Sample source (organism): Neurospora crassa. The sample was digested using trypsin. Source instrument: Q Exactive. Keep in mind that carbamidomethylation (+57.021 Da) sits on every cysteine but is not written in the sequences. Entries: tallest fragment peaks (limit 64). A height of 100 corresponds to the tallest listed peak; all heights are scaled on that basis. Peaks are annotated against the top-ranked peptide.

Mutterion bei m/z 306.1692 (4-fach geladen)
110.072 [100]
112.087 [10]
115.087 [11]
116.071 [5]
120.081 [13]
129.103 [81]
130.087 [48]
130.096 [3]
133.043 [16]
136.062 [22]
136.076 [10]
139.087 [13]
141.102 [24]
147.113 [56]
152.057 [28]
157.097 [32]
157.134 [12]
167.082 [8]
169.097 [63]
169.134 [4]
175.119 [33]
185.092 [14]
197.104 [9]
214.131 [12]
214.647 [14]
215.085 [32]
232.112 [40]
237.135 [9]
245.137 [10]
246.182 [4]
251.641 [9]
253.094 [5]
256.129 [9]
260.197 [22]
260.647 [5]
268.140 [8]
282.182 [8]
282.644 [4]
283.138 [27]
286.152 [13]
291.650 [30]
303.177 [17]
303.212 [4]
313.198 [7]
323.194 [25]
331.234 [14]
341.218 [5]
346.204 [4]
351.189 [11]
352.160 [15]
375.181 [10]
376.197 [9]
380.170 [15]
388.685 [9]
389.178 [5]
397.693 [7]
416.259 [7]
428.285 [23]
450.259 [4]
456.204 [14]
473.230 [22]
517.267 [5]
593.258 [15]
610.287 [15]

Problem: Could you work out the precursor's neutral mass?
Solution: The expression (m/z − 1.00728) × 4 evaluates to 1220.648 Da.

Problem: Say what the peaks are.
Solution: 110.072 Imm-H; 112.087 Imm-R-17; 129.103 y1-18; 130.087 y1-17; 133.043 a1; 147.113 y1; 214.647 y4(2+); 232.112 a2; 256.129 SPA internal; 260.197 y2; 282.182 PAI internal; 313.198 VGR internal; 331.234 y3; 351.189 GRH internal; 388.685 b7-18(2+); 389.178 b7-17(2+); 397.693 b7(2+); 428.285 y4; 450.259 VGRH internal; 456.204 b4-17; 473.230 b4; 593.258 b5-17; 610.287 b5

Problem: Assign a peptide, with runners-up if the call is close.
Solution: CVGRHPSPAIK, firm

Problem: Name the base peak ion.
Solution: The ion at m/z 110.072 is Imm-H, corresponding to the immonium ion of histidine.